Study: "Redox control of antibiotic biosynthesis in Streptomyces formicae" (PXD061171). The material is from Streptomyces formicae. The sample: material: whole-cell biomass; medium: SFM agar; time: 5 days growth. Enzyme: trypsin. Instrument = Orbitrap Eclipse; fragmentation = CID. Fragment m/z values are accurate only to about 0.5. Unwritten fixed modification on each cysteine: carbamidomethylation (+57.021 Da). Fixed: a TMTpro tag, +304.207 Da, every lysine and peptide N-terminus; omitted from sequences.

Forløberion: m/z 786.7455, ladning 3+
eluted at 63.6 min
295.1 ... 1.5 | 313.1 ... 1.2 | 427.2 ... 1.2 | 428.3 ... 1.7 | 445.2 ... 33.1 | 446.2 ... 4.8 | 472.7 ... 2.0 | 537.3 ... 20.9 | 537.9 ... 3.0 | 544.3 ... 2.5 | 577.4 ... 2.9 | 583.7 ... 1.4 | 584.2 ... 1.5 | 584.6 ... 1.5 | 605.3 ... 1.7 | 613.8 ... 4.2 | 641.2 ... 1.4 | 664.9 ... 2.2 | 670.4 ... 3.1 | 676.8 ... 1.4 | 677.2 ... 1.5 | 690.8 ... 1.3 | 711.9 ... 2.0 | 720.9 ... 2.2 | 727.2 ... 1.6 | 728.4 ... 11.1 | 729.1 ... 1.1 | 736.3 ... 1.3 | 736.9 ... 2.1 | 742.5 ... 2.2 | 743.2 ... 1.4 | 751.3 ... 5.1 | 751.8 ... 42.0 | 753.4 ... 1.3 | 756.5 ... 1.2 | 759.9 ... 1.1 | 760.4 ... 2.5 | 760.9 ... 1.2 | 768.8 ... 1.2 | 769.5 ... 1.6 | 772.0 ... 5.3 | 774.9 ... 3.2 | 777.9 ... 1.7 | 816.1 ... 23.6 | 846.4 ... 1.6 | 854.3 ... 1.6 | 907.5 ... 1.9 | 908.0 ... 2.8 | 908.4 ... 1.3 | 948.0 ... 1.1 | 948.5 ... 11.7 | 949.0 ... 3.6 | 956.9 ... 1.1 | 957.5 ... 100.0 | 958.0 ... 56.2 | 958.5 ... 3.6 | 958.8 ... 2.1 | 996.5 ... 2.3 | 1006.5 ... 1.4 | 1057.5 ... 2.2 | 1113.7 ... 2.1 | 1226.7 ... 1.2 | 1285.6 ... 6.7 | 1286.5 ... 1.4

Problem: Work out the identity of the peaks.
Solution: y4 (445.2) | y4 iso1 (446.2) | b7++ (537.3) | y5 (544.3) | b10++ (664.9) | y7 (728.4) | b12++ (736.9) | b4-H2O (742.5) | b4 (760.4) | b14++ (816.1) | b16++ (908.0) | b17-H2O++ (948.5) | b17++ (957.5) | b20++ (1113.7) | y14 (1285.6) | y14 iso1 (1286.5)

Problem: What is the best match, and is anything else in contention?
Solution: RALDALEPGTGSGTPSVPSQN
Reliability: very high, 99%
Next best: none

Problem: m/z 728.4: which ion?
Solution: The annotation at m/z 728.4 is y7, which stands for the last 7 residues (PSVPSQN), charge 1+.